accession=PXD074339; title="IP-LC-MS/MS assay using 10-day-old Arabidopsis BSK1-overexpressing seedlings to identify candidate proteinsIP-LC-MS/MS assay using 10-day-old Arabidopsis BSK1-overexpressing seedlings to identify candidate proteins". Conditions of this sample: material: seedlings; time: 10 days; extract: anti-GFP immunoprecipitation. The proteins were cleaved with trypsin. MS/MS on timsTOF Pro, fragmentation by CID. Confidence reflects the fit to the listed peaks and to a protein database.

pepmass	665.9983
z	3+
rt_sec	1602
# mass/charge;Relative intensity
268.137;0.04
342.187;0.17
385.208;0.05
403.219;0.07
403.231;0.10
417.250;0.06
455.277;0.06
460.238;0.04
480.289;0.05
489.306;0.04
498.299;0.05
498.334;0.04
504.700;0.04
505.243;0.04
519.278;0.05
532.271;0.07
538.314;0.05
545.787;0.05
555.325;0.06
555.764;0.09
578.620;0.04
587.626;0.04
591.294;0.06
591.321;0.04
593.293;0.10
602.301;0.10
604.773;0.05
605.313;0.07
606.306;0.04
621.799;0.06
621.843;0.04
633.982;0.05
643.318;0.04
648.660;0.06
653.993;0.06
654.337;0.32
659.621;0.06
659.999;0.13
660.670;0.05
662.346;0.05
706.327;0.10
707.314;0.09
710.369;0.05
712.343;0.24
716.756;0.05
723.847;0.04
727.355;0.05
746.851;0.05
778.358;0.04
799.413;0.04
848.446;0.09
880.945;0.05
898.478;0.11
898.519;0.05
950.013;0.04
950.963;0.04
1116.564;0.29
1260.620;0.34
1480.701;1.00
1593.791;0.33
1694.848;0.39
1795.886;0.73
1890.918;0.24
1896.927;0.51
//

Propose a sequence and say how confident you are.
- VTTTIGYGSPNKANSYSVH (99%)

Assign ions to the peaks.
1480.701 -> y14; 1795.886 -> y17; 1896.927 -> y18; 1694.848 -> y16; 1260.620 -> y12; 1593.791 -> y15; 1116.564 -> y10; 712.343 -> y13 2+; 342.187 -> y3; 659.999 -> p-H2O 3+; 602.301 -> y11 2+; 593.293 -> y11-H2O 2+; 706.327 -> y6; 403.219 -> b4; 555.325 -> b6-H2O; 621.799 -> y12-H2O 2+; 385.208 -> b4-H2O; 498.299 -> b5-H2O; 505.243 -> y4

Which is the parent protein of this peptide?
Transketolase-1, chloroplastic (TKL-1, Q8RWV0), residues 322 to 340 (not unique: other genes encoding it, 5).